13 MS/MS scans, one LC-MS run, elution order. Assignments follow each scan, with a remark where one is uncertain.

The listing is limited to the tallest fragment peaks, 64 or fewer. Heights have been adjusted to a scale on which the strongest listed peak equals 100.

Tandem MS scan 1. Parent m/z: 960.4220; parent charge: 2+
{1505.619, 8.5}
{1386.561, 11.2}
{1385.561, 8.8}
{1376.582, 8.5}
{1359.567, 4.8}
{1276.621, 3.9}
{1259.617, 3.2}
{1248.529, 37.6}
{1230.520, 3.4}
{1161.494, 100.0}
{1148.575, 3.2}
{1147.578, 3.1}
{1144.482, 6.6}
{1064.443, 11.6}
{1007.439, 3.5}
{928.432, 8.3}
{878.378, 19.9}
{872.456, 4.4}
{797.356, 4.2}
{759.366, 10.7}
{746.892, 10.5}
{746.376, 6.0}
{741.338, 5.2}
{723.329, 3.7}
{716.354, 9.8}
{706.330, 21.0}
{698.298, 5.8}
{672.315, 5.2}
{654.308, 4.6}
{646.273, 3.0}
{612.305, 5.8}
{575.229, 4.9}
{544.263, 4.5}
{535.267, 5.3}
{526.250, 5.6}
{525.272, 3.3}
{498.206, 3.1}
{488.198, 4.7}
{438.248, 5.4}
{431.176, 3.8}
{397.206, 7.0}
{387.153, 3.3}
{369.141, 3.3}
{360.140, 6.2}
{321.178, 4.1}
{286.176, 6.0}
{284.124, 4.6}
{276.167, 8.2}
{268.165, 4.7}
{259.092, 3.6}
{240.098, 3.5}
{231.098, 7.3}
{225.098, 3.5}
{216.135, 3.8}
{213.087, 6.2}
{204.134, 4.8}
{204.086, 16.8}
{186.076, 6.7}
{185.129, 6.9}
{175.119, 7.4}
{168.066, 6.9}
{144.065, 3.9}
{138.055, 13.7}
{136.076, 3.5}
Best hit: LATEEQSPGEGDGNC[Carbamidomethyl]VTR
Posterior probability: 0.99
Runners-up: none found
Precursor error: -1.7 ppm
Interpreted peaks: {"175.119": "y1", "185.129": "b2", "213.087": "internal TE-H2O", "231.098": "internal TE", "259.092": "internal EE", "268.165": "b3-H2O", "276.167": "y2", "284.124": "internal PGE", "286.176": "b3", "360.140": "internal TEE", "369.141": "internal EEQ-H2O", "387.153": "internal EEQ", "397.206": "b4-H2O", "431.176": "internal ATEE", "488.198": "internal TEEQ", "526.250": "b5-H2O", "535.267": "y4", "544.263": "b5", "654.308": "b6-H2O", "672.315": "b6", "706.330": "y6", "741.338": "b7-H2O", "878.378": "y8", "1064.443": "y10", "1144.482": "y11-NH3", "1161.494": "y11", "1230.520": "y12-H2O", "1248.529": "y12", "1359.567": "y13-NH3", "1376.582": "y13", "1505.619": "y14"}

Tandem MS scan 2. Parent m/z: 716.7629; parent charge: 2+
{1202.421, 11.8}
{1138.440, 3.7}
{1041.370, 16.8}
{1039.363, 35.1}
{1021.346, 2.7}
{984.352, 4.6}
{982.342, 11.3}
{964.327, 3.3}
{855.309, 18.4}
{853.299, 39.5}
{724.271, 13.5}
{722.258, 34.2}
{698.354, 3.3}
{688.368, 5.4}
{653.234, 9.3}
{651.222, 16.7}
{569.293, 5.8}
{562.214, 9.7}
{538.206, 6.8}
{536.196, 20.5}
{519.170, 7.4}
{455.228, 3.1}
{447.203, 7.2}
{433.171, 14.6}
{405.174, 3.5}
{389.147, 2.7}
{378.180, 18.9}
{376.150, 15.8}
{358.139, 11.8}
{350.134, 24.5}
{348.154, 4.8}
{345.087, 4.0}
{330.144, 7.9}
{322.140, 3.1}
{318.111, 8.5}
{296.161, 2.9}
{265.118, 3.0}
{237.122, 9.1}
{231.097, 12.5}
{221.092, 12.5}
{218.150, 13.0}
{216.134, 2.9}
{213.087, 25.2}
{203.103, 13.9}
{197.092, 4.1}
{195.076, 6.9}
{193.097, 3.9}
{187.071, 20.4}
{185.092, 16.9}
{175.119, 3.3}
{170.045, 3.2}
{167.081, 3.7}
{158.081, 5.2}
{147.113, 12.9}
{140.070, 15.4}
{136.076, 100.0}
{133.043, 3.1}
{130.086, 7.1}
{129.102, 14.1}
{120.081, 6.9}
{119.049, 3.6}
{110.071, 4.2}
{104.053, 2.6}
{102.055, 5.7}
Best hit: ETYGE[Dehydrated]M[Oxidation]ADC[Carbamidomethyl]C[Carbamidomethyl]AK
Posterior probability: 0.75
Runners-up: ETYGEM[Oxidation]AD[Dehydrated]C[Carbamidomethyl]C[Carbamidomethyl]AK - 0.10; anything else - 0.15
Interpreted peaks for the first candidate: {"102.055": "a1", "104.053": "immonium M", "129.102": "y1-H2O", "130.086": "y1-NH3", "133.043": "immonium C(cam)", "136.076": "immonium Y", "147.113": "y1", "187.071": "internal AD", "193.097": "internal YG-CO", "203.103": "a2", "213.087": "b2-H2O", "218.150": "y2", "221.092": "internal YG", "231.097": "b2", "237.122": "internal TY-CO", "265.118": "internal TY", "322.140": "internal TYG", "376.150": "b3-H2O", "378.180": "y3", "433.171": "b4-H2O", "538.206": "y4", "562.214": "b5", "653.234": "y5", "724.271": "y6", "853.299": "y7-H2O", "964.327": "y8-H2O", "982.342": "y8", "1021.346": "y9-H2O", "1039.363": "y9", "1202.421": "y10"}

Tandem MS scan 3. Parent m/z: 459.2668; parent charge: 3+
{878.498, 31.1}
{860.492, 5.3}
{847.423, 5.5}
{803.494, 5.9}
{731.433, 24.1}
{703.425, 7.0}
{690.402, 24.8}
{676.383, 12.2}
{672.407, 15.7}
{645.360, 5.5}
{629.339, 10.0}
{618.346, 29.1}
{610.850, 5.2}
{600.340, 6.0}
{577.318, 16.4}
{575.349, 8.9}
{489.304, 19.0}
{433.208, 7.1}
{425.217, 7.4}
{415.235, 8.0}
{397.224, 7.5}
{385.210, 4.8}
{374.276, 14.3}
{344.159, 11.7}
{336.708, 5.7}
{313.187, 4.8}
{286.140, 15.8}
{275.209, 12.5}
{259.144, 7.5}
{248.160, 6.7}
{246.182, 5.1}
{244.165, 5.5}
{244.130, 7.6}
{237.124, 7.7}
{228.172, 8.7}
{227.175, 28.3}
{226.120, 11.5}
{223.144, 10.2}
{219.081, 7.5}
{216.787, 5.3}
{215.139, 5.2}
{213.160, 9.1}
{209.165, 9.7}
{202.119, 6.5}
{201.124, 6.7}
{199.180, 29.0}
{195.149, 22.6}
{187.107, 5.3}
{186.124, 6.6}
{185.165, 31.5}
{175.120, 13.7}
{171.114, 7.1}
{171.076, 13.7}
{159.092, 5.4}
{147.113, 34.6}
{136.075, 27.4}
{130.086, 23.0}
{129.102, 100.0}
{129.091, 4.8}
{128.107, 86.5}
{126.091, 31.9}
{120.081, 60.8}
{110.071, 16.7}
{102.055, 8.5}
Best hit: [Acetyl]-LVDKFLEDVKK
Posterior probability: 0.85
Runners-up: anything else - 0.15
Precursor error: +2.0 ppm
Interpreted peaks: {"102.055": "immonium E", "120.081": "immonium F", "128.107": "a1", "129.102": "y1-H2O", "130.086": "y1-NH3", "147.113": "y1", "227.175": "a2", "275.209": "y2", "374.276": "y3", "489.304": "y4", "600.340": "y5-H2O", "610.850": "y10(2+)", "618.346": "y5", "645.360": "b5", "731.433": "y6", "860.492": "y7-H2O", "878.498": "y7"}

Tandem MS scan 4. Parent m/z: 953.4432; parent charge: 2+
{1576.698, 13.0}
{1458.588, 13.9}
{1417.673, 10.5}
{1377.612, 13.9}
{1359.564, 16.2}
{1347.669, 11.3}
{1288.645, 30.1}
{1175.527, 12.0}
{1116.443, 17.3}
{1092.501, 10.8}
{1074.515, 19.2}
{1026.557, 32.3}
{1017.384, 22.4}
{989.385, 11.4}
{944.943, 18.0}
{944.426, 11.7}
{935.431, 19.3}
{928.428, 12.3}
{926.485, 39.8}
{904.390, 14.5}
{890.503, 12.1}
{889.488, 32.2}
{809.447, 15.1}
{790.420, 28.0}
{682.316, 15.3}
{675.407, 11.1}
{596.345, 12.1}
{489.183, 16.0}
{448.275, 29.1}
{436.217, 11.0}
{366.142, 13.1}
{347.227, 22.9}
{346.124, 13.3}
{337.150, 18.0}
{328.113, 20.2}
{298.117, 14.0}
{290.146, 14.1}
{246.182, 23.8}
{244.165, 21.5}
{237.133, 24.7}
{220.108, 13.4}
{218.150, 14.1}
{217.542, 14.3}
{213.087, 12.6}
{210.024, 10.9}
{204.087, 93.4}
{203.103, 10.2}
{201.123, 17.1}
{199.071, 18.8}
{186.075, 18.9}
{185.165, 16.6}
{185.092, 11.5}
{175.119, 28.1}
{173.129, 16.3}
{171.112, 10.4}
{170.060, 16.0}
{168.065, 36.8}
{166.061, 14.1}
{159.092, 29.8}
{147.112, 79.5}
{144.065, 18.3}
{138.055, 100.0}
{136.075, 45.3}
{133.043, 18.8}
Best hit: DTEE[Methyl]EDFHVDQVTTVK
Posterior probability: 0.90
Runners-up: none found
Precursor error: +4.1 ppm
Interpreted peaks: {"147.112": "y1", "199.071": "b2-H2O", "246.182": "y2", "328.113": "b3-H2O", "346.124": "b3", "347.227": "y3", "448.275": "y4", "489.183": "b4", "675.407": "y6", "790.420": "y7", "889.488": "y8", "944.426": "precursor-H2O(2+)", "944.943": "precursor-NH3(2+)", "989.385": "a8", "1017.384": "b8", "1026.557": "y9", "1116.443": "b9", "1288.645": "y11", "1417.673": "y12", "1458.588": "b12"}

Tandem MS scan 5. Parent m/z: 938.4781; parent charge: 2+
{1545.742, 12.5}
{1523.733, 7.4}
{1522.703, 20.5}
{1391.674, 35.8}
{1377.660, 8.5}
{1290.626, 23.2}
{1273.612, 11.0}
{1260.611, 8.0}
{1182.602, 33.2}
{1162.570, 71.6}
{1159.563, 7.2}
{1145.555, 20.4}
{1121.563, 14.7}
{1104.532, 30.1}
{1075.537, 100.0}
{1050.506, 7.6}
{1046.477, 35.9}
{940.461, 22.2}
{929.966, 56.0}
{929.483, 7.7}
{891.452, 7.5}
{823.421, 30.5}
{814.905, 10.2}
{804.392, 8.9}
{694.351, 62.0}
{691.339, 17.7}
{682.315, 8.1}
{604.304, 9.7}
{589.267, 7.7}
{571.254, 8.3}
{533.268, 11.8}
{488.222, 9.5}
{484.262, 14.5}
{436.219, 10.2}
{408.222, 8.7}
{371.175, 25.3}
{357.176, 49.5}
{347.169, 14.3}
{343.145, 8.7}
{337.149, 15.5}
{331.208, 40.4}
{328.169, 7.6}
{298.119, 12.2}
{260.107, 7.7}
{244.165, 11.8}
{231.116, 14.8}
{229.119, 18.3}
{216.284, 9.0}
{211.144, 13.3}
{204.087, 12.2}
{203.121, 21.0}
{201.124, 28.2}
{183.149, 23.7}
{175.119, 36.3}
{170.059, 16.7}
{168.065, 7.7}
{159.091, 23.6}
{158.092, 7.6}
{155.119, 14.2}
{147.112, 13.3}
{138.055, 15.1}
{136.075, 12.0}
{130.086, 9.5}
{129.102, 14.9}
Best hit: not identified

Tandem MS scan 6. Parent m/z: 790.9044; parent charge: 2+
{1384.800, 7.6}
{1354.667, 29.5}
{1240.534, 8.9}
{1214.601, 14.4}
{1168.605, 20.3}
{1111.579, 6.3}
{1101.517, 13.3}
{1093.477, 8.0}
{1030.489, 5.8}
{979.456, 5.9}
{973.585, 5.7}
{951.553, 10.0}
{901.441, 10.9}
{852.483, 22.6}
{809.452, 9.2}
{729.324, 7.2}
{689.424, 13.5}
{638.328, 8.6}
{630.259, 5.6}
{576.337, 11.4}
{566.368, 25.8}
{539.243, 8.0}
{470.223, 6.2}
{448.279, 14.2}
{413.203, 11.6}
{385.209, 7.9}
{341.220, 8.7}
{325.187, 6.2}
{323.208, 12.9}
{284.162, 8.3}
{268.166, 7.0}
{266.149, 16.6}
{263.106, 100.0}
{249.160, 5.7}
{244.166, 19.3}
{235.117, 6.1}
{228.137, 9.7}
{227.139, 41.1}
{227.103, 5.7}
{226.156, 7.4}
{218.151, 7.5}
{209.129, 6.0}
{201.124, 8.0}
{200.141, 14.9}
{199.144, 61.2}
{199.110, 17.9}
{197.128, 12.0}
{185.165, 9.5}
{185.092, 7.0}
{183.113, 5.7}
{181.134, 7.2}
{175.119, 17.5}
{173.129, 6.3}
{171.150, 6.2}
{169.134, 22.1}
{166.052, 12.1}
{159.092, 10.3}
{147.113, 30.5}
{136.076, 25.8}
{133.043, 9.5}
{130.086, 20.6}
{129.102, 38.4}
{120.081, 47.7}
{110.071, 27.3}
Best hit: [Delta:H(2)C(2)]-VTGEGC[Carbamidomethyl]VYLQTSLK
Posterior probability: 0.85
Runners-up: anything else - 0.15
Precursor error: +1.7 ppm
Interpreted peaks: {"129.102": "y1-H2O", "130.086": "y1-NH3", "133.043": "immonium C(cam)", "136.076": "immonium Y", "147.113": "y1", "199.144": "a2", "209.129": "b2-H2O", "227.139": "b2", "266.149": "b3-H2O", "284.162": "b3", "385.209": "a4", "413.203": "b4", "448.279": "y4", "470.223": "b5", "576.337": "y5", "630.259": "b6", "689.424": "y6", "729.324": "b7", "852.483": "y7", "951.553": "y8", "1111.579": "y9", "1168.605": "y10", "1354.667": "y12"}

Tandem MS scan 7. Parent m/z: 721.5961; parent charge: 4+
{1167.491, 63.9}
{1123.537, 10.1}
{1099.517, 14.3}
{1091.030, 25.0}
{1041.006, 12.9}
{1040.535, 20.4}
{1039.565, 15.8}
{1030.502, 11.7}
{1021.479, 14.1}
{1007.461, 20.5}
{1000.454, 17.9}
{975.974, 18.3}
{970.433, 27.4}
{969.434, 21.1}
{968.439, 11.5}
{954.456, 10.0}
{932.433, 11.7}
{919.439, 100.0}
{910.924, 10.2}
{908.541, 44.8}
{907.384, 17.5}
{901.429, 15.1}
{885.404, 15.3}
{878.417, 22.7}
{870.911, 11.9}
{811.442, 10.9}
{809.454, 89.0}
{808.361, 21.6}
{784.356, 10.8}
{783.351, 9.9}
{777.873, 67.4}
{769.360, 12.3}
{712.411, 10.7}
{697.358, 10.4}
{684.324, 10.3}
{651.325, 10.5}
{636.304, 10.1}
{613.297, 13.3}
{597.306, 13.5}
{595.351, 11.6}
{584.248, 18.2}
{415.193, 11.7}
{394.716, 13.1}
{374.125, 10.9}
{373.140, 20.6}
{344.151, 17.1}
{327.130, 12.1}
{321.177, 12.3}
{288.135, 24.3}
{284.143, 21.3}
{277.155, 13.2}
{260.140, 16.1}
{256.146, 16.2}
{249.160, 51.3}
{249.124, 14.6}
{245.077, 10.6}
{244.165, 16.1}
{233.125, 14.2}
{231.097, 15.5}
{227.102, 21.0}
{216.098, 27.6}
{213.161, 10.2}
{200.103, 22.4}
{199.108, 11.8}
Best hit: unknown

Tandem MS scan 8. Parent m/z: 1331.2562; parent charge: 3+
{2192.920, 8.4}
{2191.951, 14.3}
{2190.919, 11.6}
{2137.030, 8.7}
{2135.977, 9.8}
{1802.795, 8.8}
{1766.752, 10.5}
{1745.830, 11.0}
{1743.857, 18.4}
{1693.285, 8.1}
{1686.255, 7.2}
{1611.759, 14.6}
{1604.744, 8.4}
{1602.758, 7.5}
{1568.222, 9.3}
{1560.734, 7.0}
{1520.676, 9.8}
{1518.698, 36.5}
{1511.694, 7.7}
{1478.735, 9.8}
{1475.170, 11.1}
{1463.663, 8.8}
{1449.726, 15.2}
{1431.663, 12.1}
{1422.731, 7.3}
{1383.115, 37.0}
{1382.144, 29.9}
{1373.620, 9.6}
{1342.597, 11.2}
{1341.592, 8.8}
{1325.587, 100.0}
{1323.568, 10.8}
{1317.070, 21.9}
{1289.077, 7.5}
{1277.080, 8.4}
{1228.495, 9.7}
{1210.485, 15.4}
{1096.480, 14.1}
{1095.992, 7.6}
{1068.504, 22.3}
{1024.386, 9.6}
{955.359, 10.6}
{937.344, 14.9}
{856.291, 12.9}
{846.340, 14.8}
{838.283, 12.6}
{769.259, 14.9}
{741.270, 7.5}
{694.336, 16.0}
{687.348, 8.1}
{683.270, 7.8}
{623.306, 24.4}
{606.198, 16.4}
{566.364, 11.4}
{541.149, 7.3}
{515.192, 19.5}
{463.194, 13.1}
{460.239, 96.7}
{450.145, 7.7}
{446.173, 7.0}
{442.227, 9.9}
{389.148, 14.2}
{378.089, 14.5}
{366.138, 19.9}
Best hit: unknown

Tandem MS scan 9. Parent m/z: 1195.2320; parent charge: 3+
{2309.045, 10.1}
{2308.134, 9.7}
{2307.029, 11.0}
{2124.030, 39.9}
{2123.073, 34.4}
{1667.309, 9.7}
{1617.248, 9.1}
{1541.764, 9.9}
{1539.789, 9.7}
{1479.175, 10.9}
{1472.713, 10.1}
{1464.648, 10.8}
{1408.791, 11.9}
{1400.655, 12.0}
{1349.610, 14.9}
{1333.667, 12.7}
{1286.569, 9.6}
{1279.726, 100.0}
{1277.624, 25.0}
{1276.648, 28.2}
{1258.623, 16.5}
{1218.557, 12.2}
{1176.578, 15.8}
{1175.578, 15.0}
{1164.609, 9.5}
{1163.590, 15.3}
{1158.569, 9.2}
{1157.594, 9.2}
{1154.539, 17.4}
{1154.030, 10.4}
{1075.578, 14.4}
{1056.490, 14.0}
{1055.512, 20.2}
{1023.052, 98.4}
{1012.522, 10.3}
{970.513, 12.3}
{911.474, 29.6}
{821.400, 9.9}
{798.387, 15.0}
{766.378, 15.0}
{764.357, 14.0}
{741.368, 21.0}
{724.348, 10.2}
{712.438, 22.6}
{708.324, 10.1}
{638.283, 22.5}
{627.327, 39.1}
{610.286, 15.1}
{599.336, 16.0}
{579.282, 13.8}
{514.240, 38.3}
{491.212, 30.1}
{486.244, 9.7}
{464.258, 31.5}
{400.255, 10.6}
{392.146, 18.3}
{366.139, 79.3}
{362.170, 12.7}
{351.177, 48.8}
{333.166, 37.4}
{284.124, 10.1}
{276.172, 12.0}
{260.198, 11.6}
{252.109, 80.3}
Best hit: HNVYINGITYTPVSSTNEKDMYSFLEDM[Oxidation]GLK as its M+1 isotope
Posterior probability: 0.50
Runners-up: HNVYINGITYTPVSSTN[Deamidated]EKDMYSFLEDM[Oxidation]GLK - 0.35; anything else - 0.15
Interpreted peaks for the first candidate: {"252.109": "b2", "260.198": "y2", "333.166": "b3-H2O", "351.177": "b3", "362.170": "internal YTP", "400.255": "y4-CH4SO", "464.258": "y4", "486.244": "a4", "514.240": "b4", "579.282": "y5", "627.327": "b5", "708.324": "y6", "724.348": "b6-NH3", "741.368": "b6", "798.387": "b7", "821.400": "y7", "911.474": "b8", "1012.522": "b9", "1055.512": "y9", "1154.030": "y20(2+)", "1154.539": "y20(2+)+i", "1157.594": "b10-H2O", "1158.569": "b10-NH3", "1175.578": "b10", "1176.578": "b10+i", "1218.557": "y10", "1258.623": "b11-H2O", "1276.648": "b11", "1349.610": "y11", "1464.648": "y12", "1541.764": "b14-H2O", "2307.029": "y20"}

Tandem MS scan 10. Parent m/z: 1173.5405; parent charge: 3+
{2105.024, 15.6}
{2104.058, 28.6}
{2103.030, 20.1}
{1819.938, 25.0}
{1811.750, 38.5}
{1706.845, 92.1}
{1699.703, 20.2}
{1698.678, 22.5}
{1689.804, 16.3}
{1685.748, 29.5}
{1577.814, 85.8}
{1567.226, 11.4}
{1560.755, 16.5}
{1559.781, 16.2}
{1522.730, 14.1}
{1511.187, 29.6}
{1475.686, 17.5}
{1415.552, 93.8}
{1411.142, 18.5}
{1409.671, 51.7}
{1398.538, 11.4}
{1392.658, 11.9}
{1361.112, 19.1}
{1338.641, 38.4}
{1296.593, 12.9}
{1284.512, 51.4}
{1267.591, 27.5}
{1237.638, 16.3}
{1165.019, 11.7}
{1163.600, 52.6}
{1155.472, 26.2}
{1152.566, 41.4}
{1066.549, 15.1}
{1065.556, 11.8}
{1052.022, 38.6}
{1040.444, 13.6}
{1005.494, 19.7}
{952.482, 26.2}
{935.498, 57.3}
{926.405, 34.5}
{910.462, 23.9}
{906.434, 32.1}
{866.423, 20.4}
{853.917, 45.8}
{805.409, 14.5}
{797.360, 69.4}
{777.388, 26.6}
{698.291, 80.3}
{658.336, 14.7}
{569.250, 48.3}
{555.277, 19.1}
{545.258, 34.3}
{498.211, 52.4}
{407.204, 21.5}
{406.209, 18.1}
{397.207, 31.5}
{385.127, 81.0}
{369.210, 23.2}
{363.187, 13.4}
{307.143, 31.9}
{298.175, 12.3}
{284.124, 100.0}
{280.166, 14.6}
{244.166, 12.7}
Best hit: SHC[Carbamidomethyl]IAEVENDEMPADLPSLAADFVESK[Trimethyl]DVC[Carbamidomethyl]K
Posterior probability: 0.35
Runners-up: anything else - 0.65
Interpreted peaks: {"280.166": "internal LPS-H2O", "284.124": "internal PAD", "298.175": "internal LPS", "307.143": "y2", "369.210": "internal PSLA", "385.127": "b3", "397.207": "internal PADL", "406.209": "y3", "498.211": "b4", "555.277": "internal PSLAAD", "569.250": "b5", "698.291": "b6", "797.360": "b7", "926.405": "b8", "1040.444": "b9", "1155.472": "b10", "1284.512": "b11", "1398.538": "b12-NH3", "1415.552": "b12", "1475.686": "y26(2+)", "1511.187": "y27(2+)", "1698.678": "b15", "1811.750": "b16", "2104.058": "y19"}

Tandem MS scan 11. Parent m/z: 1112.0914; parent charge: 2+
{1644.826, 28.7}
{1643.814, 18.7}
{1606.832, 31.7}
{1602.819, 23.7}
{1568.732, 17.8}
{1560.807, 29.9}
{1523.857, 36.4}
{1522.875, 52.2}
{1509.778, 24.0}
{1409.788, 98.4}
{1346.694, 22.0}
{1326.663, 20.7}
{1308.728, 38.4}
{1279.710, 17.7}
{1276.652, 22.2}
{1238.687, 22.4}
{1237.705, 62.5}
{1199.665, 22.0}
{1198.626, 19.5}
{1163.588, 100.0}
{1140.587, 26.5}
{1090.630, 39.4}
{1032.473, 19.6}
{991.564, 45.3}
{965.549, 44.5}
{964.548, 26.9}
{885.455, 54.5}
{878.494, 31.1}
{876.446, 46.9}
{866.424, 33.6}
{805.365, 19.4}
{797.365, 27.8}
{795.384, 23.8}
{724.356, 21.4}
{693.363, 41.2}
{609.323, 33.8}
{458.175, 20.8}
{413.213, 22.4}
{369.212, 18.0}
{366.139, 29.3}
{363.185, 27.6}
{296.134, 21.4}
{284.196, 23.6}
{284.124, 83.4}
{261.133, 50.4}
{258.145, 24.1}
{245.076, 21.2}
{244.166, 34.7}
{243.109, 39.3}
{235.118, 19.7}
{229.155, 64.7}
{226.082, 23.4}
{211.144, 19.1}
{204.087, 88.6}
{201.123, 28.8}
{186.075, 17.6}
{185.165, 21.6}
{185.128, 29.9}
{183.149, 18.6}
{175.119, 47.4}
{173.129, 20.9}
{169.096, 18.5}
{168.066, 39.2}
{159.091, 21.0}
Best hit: NQGNTWLTAFVLK[Carbamidomethyl]TFAQAR
Posterior probability: 0.90
Runners-up: none found
Precursor error: +3.9 ppm
Interpreted peaks: {"159.091": "immonium W", "175.119": "y1", "226.082": "b2-NH3", "243.109": "b2", "693.363": "y6", "797.365": "b7-NH3", "878.494": "y7", "991.564": "y8", "1090.630": "y9", "1237.705": "y10", "1308.728": "y11", "1409.788": "y12", "1522.875": "y13"}

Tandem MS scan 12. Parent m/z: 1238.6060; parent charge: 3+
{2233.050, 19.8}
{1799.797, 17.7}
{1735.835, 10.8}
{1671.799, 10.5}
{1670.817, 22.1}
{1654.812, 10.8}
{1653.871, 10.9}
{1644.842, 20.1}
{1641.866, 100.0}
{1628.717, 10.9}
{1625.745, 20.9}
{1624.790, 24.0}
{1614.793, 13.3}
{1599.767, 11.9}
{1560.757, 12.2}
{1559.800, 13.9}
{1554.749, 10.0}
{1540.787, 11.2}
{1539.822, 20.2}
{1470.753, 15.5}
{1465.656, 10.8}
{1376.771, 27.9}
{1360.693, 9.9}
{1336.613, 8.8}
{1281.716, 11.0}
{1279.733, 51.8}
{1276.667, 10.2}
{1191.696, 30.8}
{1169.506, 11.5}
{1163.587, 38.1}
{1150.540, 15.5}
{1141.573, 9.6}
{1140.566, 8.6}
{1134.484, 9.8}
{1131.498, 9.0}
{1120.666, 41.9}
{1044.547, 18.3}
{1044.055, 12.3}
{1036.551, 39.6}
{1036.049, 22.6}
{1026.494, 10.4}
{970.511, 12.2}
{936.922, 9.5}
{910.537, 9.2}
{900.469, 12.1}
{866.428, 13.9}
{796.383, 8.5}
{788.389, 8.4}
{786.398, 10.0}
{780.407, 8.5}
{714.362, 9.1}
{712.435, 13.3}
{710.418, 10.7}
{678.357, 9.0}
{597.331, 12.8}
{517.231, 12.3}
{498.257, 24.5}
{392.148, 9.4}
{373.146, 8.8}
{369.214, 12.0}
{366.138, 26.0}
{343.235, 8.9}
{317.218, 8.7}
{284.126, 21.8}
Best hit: KDPK[Trimethyl]EYANQFMWEYSTNYGQAPLSLLVSYTK
Posterior probability: 0.25
Runners-up: K[Trimethyl]DPKEYANQFMWEYSTNYGQAPLSLLVSYTK - 0.10; anything else - 0.65
Interpreted peaks for the first candidate: {"369.214": "internal APLS", "498.257": "y4", "597.331": "y5", "710.418": "y6", "786.398": "b6-NH3", "910.537": "y8", "936.922": "b14(2+)", "970.511": "b8-H2O", "1120.666": "y10", "1169.506": "b18(2+)", "1191.696": "y11", "1376.771": "y13", "1539.822": "y14", "1599.767": "b27-H2O(2+)", "1653.871": "y15", "1735.835": "y29(2+)"}

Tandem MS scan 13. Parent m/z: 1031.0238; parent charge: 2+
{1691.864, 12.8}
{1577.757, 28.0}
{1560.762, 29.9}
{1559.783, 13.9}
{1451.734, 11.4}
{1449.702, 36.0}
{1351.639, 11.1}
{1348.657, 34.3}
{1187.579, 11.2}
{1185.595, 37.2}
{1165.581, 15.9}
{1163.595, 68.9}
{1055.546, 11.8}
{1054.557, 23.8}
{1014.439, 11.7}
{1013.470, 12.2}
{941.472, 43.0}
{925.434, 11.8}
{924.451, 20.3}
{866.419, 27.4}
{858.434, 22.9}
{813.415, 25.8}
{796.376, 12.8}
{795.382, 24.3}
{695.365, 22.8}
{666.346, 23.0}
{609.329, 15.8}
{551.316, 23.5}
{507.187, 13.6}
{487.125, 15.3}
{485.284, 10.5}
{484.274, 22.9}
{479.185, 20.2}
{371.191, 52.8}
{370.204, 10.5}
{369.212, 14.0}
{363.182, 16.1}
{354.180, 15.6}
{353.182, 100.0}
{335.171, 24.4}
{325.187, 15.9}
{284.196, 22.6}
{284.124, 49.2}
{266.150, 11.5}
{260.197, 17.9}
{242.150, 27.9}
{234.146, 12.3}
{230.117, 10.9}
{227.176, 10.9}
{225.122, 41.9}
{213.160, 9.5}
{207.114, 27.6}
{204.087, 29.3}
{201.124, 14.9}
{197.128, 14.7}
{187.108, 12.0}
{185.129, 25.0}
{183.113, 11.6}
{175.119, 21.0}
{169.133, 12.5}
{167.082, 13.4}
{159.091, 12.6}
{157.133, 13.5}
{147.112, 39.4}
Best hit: [Acetyl]-LSQLQTYMIQFDQYIK
Posterior probability: 0.80
Runners-up: anything else - 0.20
Interpreted peaks: {"147.112": "y1", "225.122": "b2-H2O", "242.150": "internal QL", "260.197": "y2", "353.182": "b3-H2O", "370.204": "internal QLQ", "371.191": "b3", "484.274": "b4", "551.316": "y4", "666.346": "y5", "695.365": "b6-H2O", "796.376": "y6-NH3", "813.415": "y6", "858.434": "b7-H2O", "924.451": "y7-NH3", "941.472": "y7", "1054.557": "y8", "1185.595": "y9", "1348.657": "y10", "1449.702": "y11", "1577.757": "y12"}

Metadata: Sample species: Homo sapiens. The sample: material: wound fluid; clinical group: fingertip amputation wound; treatment: silicone finger cap. Protease: trypsin. Measurements were performed with Q Exactive HF as the instrument.